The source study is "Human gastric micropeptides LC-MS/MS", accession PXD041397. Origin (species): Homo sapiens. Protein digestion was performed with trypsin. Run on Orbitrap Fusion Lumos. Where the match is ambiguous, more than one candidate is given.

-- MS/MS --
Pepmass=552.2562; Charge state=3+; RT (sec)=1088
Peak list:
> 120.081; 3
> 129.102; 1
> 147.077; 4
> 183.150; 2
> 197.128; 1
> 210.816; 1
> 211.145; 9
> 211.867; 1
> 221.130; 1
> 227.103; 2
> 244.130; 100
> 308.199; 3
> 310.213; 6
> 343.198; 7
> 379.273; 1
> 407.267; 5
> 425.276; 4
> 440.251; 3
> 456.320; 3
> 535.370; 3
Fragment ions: a(2) at 221.130; F immonium at 120.081
First choice: FTEMDSHEEKVFR (very low)
Neutral mass: 1653.747 Da